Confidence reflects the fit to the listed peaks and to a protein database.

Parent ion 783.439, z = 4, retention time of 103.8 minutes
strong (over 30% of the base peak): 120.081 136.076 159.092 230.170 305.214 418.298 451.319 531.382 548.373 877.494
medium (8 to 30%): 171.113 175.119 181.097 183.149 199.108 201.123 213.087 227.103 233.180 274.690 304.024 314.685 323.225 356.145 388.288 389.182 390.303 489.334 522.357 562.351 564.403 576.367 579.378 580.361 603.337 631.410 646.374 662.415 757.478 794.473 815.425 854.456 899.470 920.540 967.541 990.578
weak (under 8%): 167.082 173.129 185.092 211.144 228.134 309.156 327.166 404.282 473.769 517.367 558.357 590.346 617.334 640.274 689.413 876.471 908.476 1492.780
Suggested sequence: [TMTpro]-IASVSDIPEEFHVSLLTPTQNPK[TMTpro]
Conf.: 0.99
Modifications: a TMTpro tag on the N-terminus and a TMTpro tag on K23; Chemical formula: C129[13C]14H230N30[15N]4O43; Calculated mass: 3129.7207 Da; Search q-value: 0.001; From protein: Aldehyde oxidase 3 (Aox3, Q5QE80); Location: 1233-1255
Fragment ions: 451.319 -> y(1); 548.373 -> y(2); 274.690 -> y(2)(2+); 662.415 -> y(3); 418.298 -> b(1); 489.334 -> b(2); 576.367 -> b(3); 877.494 -> b(6); 990.578 -> b(7); 1492.780 -> b(11); 815.425 -> b(12)(2+); 908.476 -> b(14)(2+); 558.357 -> b(3)-18; 899.470 -> b(14)-18(2+); 390.303 -> a(1); 171.113 -> TP-28 internal; 173.129 -> SL-28 internal; 181.097 -> TP-18 internal; 183.149 -> IP-28 internal; 199.108 -> TP internal; 201.123 -> SL internal; 211.144 -> IP internal; 227.103 -> PE internal; 309.156 -> PTQ-18 internal; 327.166 -> PTQ internal; 356.145 -> PEE internal; 640.274 -> PEEFH internal; 120.081 -> Imm-F; 305.214 -> cleaved tag

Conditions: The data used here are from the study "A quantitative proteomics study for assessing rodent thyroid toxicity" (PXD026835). The sample is from Rattus norvegicus. Conditions of this sample: strain: Wistar (RjHan:WI), male; material: liver; fraction: 2. Proteolytic enzyme: trypsin. Acquisition details: instrument Q Exactive HF, fragmentation HCD.